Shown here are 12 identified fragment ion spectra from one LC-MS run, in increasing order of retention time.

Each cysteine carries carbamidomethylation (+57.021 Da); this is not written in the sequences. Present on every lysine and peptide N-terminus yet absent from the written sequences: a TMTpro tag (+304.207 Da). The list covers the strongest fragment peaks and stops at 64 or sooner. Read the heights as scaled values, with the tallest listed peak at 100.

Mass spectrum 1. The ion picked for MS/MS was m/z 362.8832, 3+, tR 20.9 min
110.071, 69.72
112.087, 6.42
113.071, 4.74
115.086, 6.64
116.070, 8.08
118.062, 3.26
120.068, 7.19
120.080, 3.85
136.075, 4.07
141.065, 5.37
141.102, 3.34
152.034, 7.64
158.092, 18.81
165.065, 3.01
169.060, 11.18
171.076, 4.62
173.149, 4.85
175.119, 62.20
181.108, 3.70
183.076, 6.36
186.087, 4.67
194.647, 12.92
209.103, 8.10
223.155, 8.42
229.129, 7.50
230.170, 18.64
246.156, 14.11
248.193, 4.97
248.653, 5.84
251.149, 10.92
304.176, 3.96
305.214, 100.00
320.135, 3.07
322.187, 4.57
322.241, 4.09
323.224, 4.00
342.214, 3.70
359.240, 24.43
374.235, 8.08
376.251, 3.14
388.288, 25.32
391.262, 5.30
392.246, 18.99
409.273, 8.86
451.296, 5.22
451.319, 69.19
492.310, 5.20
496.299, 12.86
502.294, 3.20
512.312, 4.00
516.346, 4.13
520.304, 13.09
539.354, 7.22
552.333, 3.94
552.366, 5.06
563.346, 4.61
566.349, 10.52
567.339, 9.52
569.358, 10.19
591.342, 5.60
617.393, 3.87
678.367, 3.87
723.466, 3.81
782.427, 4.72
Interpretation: SQAHLAR
Confidence: 99%
Runners-up: none found
Precursor mass error: +1.0 ppm
Intensity explained: 53%
Peak assignments:
imm H 110.07
imm R-NH3 112.09
y1-NH3 158.09
y1 175.12
y2-NH3 229.13
y2 246.16
y4 2+ 248.65
tag ion 305.21
int AHL 322.19
y3-NH3 342.21
y3 359.24
b1 392.25
a2 492.31
y4 496.30
b2-H2O 502.29
b2 520.30
a3 563.35
y5 567.34
b3 591.34
y6-NH3 678.37

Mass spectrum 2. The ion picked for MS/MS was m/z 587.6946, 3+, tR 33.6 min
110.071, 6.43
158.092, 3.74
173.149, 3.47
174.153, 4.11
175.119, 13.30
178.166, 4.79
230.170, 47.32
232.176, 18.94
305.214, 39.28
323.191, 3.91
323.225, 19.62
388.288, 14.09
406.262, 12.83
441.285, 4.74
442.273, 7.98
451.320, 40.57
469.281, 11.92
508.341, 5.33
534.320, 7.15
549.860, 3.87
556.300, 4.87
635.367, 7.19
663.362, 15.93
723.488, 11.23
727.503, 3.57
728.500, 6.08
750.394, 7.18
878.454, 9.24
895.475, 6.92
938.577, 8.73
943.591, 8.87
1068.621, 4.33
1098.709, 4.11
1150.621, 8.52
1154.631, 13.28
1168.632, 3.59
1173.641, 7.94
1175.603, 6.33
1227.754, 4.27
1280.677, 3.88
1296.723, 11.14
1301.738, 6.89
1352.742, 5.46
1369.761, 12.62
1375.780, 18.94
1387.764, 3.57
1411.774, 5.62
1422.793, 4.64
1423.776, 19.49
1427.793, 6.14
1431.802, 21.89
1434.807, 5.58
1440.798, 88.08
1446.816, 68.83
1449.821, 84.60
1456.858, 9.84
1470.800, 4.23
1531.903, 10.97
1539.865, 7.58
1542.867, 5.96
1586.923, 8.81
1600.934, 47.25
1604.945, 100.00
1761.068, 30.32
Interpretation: TQESQKK
Confidence: 90%
Runners-up: none found
Precursor mass error: +0.3 ppm
Intensity explained: 18%
Peak assignments:
tag ion 305.21
b1 406.26
y1 451.32
b2 534.32
y4 2+ 549.86
a3 635.37
b3 663.36
b4 750.39
b5 878.45
y4 1098.71
y5 1227.75
p 1761.07

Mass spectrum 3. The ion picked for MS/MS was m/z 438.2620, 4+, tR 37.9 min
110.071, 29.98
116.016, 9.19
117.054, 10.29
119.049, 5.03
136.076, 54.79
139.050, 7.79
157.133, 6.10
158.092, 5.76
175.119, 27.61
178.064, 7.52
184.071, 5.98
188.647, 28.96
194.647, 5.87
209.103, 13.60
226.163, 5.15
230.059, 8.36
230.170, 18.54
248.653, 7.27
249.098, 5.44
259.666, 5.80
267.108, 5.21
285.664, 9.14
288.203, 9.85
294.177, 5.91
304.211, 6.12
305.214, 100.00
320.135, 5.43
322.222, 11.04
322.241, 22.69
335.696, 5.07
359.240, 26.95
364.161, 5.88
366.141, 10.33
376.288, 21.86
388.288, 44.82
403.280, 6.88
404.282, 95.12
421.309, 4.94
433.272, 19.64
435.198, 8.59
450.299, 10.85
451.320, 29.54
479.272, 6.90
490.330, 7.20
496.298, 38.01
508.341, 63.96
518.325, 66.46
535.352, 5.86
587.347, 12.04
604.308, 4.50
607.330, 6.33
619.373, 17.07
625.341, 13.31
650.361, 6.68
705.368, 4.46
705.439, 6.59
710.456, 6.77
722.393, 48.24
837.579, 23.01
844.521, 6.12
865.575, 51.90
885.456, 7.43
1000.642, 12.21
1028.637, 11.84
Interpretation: QKYPEHAIR
Confidence: 99%
Runners-up: none found
Precursor mass error: +0.3 ppm
Intensity explained: 45%
Protein match: DNA replication licensing factor MCM5 (Mcm5, P49718)
Peak assignments:
imm H 110.07
imm Y 136.08
y1-NH3 158.09
y1 175.12
y4 2+ 248.65
y2 288.20
tag ion 305.21
y3 359.24
int PEH 364.16
b1 433.27
int PEHA 435.20
y4-NH3 479.27
y4 496.30
y5-H2O 607.33
y5 625.34
y6-NH3 705.37
y6 722.39
a2 837.58
b2 865.58
y7 885.46
a3 1000.64
b3 1028.64

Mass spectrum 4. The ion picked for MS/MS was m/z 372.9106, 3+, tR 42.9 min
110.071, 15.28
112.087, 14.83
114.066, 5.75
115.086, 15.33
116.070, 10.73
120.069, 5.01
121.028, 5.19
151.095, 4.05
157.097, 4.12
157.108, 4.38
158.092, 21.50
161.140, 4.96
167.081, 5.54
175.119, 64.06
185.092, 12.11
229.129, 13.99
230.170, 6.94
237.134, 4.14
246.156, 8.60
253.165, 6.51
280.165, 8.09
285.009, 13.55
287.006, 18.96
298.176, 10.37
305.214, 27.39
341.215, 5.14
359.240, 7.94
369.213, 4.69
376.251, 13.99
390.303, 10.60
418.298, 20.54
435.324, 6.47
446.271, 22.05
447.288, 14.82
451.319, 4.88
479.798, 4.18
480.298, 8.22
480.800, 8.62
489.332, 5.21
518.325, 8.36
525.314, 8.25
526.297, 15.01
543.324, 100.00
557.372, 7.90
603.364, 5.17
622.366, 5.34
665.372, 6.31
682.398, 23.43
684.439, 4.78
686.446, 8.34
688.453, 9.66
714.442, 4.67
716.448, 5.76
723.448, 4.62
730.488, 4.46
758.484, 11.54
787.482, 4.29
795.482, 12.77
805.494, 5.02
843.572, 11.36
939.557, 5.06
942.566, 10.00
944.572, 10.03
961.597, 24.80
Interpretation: LRPSIAR
Confidence: 90%
Runners-up: LRPSLAR (confidence 5%)
Precursor mass error: +0.0 ppm
Intensity explained: 56%
Peak assignments for the first candidate:
imm R-NH3 112.09
int PS-CO 157.10
y1-H2O 157.11
y1-NH3 158.09
int PS-H2O 167.08
y1 175.12
int PS 185.09
y2-NH3 229.13
y2 246.16
int PSI-H2O 280.17
int PSI 298.18
tag ion 305.21
y3 359.24
int PSIA 369.21
a1 390.30
b1 418.30
y4 446.27
y5-H2O 525.31
y5-NH3 526.30
y5 543.32
b2-NH3 557.37
y6-NH3 682.40
a4 730.49
b4 758.48

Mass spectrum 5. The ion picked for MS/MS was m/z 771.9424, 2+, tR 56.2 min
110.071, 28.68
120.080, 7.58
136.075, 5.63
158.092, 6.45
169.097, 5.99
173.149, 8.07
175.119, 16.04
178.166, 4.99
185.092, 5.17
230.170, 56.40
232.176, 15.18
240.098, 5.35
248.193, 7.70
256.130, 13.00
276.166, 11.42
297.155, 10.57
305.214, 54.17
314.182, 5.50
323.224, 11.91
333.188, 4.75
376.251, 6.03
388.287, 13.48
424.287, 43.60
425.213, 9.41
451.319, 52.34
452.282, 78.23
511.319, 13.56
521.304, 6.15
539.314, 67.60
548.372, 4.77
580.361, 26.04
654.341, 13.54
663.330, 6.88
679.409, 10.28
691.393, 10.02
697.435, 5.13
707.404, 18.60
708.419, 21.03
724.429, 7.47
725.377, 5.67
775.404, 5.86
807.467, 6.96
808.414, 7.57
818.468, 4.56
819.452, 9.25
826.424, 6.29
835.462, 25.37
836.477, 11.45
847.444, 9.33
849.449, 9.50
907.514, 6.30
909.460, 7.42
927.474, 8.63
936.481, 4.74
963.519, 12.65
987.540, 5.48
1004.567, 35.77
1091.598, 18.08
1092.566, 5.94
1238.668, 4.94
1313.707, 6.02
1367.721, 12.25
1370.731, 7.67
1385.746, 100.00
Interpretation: FSPAQQEK
Confidence: 99%
Runners-up: none found
Precursor mass error: +0.2 ppm
Intensity explained: 57%
Protein match: GTPase-activating protein and VPS9 domain-containing protein 1 (Gapvd1, Q6PAR5)
Peak assignments:
imm F 120.08
int PA 169.10
int SP 185.09
int SPA 256.13
int PAQ 297.16
tag ion 305.21
a1 424.29
int PAQQ 425.21
y1 451.32
b1 452.28
a2 511.32
b2-H2O 521.30
b2 539.31
y2 580.36
a4 679.41
y3-NH3 691.39
b4 707.40
y3 708.42
a5 807.47
y4-H2O 818.47
y4-NH3 819.45
b5 835.46
y4 836.48
y5 907.51
b6 963.52
y6-NH3 987.54
y6 1004.57
y7 1091.60
b7 1092.57

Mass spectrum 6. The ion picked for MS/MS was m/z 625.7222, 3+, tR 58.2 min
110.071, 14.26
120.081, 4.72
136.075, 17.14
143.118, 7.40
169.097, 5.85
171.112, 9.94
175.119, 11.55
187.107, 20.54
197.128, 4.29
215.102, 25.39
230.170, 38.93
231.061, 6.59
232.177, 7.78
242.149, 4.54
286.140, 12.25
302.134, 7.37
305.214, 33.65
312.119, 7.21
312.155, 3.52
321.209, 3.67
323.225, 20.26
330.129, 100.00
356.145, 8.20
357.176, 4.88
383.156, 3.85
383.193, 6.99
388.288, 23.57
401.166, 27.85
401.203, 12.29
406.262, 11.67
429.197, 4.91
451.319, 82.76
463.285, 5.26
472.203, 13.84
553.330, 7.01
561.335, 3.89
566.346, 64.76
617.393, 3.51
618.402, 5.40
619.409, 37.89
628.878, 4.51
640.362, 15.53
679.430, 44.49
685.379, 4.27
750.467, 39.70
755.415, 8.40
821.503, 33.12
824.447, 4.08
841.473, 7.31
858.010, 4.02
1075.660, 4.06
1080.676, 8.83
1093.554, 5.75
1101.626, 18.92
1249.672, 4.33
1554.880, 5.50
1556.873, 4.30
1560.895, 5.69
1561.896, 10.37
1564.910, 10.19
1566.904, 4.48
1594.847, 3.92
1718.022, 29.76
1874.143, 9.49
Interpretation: TFSPSKPAK
Confidence: 99%
Runners-up: none found
Precursor mass error: +0.0 ppm
Intensity explained: 21%
Protein match: Vacuolar fusion protein CCZ1 homolog (Ccz1, Q8C1Y8)
Peak assignments:
imm F 120.08
tag ion 305.21
b1 406.26
y1 451.32
b2 553.33
y6 2+ 618.40
y3 619.41
b6 2+ 628.88
b3 640.36
b5 824.45

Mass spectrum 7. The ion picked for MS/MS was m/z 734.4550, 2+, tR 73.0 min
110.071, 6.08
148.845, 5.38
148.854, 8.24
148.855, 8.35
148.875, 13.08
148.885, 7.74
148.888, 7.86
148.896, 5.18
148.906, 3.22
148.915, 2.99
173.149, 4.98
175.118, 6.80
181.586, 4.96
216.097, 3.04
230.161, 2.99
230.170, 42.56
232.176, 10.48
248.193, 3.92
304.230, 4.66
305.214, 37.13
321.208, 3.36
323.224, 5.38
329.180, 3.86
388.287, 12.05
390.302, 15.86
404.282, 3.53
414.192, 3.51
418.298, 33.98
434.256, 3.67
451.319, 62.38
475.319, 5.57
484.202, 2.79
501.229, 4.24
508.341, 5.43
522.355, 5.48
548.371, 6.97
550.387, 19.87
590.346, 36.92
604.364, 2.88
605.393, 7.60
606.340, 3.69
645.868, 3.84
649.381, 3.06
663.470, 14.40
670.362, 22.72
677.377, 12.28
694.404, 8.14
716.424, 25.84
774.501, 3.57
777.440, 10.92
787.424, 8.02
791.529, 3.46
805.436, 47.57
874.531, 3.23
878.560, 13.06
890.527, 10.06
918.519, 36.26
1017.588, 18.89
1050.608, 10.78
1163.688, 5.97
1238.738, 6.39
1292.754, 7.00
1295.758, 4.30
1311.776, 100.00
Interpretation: LGDSQLVK
Confidence: 99%
Runners-up: none found
Precursor mass error: +0.0 ppm
Intensity explained: 50%
Protein match: DNA damage-binding protein 1 (Ddb1, Q3U1J4)
Peak assignments:
int SQ 216.10
tag ion 305.21
int SQL 329.18
a1 390.30
b1 418.30
y1 451.32
b2 475.32
y2 550.39
b3 590.35
a4 649.38
y3 663.47
b4 677.38
y4-NH3 774.50
a5 777.44
b5-H2O 787.42
y4 791.53
b5 805.44
y5 878.56
a6 890.53
b6 918.52
b7 1017.59
y7 1050.61

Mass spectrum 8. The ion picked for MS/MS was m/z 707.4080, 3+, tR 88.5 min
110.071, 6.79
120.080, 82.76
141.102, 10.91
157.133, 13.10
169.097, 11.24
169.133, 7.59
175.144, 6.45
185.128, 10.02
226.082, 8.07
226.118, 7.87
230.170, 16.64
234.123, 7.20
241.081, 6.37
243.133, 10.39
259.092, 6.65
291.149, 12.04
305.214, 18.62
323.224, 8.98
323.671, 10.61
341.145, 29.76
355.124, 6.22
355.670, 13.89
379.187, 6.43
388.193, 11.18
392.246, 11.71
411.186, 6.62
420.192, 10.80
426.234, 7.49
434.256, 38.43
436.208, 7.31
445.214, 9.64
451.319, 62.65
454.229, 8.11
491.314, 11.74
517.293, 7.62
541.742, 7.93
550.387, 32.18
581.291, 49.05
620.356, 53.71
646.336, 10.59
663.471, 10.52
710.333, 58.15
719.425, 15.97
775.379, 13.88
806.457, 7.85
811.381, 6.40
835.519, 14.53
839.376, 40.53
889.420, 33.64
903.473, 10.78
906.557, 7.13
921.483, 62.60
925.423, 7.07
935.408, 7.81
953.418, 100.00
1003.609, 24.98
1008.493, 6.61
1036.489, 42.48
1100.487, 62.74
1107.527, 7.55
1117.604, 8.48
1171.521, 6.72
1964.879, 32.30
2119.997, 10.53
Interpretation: SVEVSDPVPAGDLVK
Confidence: 99%
Runners-up: none found
Precursor mass error: -0.0 ppm
Intensity explained: 32%
Protein match: Protein-glutamine gamma-glutamyltransferase 2 (Tgm2, P21981)
Peak assignments:
int PAG 226.12
tag ion 305.21
int PAGD 341.15
b1 392.25
y1 451.32
int PAGDL 454.23
b2 491.31
y2 550.39
b3 620.36
y3 663.47
b4 719.43
b5 806.46
y5 835.52
b6-H2O 903.47
y6 906.56
b6 921.48
y7 1003.61
b8 1117.60

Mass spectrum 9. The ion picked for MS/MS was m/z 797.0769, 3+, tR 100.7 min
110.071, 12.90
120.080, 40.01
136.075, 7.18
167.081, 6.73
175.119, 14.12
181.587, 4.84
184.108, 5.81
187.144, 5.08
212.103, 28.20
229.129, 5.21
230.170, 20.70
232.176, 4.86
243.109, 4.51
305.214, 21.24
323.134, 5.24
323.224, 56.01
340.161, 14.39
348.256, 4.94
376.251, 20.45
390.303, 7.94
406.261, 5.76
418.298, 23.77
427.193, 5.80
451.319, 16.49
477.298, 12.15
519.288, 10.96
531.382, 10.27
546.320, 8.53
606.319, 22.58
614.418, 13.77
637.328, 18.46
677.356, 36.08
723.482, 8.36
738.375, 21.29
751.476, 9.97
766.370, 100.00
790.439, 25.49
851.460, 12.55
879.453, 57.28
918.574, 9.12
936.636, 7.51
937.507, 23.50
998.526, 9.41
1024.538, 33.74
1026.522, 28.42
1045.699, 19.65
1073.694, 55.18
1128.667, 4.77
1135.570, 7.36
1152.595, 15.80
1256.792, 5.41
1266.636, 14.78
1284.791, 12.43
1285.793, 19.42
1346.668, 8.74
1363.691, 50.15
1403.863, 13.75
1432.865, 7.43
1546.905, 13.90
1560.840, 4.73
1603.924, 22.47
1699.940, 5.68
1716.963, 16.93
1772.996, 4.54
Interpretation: ATCELFPNQSFLASGSSIR
Confidence: 99%
Runners-up: none found
Precursor mass error: +0.9 ppm
Intensity explained: 59%
Protein match: Septin-10 (Septin10, Q8C650)
Peak assignments:
imm F 120.08
y1 175.12
int PN-CO 184.11
int PN 212.10
int NQ 243.11
tag ion 305.21
int PNQ 340.16
a1 348.26
b1 376.25
int PNQS 427.19
b2 477.30
y5 519.29
y6 606.32
b3 637.33
y7 677.36
a4 738.38
b4 766.37
y8 790.44
a5 851.46
b5 879.45
y9 937.51
a6 998.53
y10 1024.54
b6 1026.52
y11-NH3 1135.57
y11 1152.60
y12 1266.64
y13-NH3 1346.67
y13 1363.69

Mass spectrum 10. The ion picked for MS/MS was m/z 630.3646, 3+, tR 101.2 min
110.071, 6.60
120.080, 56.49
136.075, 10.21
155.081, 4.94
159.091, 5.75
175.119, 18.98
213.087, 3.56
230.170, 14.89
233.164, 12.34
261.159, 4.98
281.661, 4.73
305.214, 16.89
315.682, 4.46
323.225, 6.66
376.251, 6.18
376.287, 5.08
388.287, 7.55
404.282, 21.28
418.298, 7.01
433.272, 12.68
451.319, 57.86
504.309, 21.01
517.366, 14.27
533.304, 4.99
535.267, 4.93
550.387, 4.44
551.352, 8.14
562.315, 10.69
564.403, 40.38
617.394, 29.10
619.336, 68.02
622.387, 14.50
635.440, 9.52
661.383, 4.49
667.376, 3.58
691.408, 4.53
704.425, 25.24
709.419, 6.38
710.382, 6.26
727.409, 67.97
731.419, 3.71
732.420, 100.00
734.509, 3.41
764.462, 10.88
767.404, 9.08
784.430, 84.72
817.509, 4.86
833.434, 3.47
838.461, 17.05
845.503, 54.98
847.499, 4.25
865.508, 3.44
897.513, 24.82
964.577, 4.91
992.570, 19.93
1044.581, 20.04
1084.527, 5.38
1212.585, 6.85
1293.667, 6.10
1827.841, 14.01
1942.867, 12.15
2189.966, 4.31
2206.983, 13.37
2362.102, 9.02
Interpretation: QEGIIFIGPPSSAIR
Confidence: 99%
Runners-up: none found
Precursor mass error: -1.2 ppm
Intensity explained: 59%
Protein match: Methylcrotonoyl-CoA carboxylase subunit alpha, mitochondrial (Mccc1, Q99MR8)
Peak assignments:
imm F 120.08
int GP 155.08
y1 175.12
int IF-CO 233.16
int IF 261.16
tag ion 305.21
y6 2+ 315.68
b1 433.27
y5 533.30
b2 562.32
b3 619.34
a4 704.43
y7-NH3 710.38
y7 727.41
b4 732.42
y8-NH3 767.40
y8 784.43
a5 817.51
b5 845.50
y9 897.51
a6 964.58
b6 992.57
y10 1044.58

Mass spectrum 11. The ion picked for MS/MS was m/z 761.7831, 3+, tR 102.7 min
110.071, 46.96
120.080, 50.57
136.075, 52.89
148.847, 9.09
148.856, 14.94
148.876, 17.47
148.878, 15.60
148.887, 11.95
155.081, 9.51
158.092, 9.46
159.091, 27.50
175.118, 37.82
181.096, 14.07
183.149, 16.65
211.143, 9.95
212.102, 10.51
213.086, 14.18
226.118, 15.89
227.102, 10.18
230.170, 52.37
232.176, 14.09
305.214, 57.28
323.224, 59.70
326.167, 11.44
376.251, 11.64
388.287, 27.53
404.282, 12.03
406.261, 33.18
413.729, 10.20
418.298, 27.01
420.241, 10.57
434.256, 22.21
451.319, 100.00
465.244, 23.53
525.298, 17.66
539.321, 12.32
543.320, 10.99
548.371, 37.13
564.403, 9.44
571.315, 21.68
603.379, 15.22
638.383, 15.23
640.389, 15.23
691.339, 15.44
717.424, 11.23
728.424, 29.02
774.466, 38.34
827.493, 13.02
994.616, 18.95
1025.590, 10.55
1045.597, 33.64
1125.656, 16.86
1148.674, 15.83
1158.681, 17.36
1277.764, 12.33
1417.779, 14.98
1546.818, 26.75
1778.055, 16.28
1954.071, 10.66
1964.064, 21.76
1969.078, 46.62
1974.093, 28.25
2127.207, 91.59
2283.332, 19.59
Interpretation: KEQMISLQNLLTTR
Confidence: 90%
Runners-up: none found
Precursor mass error: -0.1 ppm
Intensity explained: 18%
Protein match: U3 small nucleolar RNA-associated protein 14 homolog A (Utp14a, Q640M1)
Peak assignments:
y1-NH3 158.09
y1 175.12
tag ion 305.21
y5 603.38
y6 717.42
b3 994.62
y9 1045.60
b4 1125.66
y10 1158.68
y12 1417.78
y13 1546.82
p 2283.33

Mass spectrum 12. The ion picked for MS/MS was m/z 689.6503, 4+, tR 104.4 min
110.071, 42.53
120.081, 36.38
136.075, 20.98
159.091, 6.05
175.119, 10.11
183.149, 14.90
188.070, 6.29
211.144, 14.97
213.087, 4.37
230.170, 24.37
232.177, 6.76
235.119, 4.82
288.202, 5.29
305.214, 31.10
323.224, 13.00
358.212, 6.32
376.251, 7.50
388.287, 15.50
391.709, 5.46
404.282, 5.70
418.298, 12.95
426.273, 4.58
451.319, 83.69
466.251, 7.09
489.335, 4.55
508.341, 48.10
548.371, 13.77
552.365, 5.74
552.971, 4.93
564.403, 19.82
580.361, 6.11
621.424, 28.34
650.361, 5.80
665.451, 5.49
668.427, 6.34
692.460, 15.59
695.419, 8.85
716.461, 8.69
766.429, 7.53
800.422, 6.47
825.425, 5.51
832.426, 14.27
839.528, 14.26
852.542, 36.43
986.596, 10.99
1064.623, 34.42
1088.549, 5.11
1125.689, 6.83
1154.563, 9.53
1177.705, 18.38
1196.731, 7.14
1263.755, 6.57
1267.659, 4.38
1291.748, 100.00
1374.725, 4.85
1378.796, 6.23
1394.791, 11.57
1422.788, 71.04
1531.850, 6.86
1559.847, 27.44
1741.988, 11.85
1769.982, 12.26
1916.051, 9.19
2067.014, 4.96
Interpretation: KDPDINMHPLFFALGK
Confidence: 99%
Runners-up: none found
Precursor mass error: +0.3 ppm
Intensity explained: 69%
Protein match: Acyl-CoA (8-3)-desaturase (Fads1, Q920L1)
Peak assignments:
imm H 110.07
imm F 120.08
int PL-CO 183.15
int PL 211.14
int DP 213.09
int HP 235.12
tag ion 305.21
int PLF 358.21
y1 451.32
y2 508.34
b9 3+ 552.97
y3 621.42
y4 692.46
y5 839.53
b2 852.54
y6 986.60
b4 1064.62
b5 1177.71
y8 1196.73
a6 1263.76
b6 1291.75
a7 1394.79
b7 1422.79
a8 1531.85
b8 1559.85
a10 1741.99
b10 1769.98

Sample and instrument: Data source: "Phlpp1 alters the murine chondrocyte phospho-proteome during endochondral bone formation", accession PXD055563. This sample is of Mus musculus origin. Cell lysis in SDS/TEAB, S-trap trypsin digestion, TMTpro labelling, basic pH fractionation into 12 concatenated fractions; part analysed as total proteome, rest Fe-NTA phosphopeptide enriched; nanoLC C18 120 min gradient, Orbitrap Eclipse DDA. Conditions of this sample: material: chondrocytes; extract: total protein (unenriched); fraction: 09. The peptides come from proteins digested with trypsin.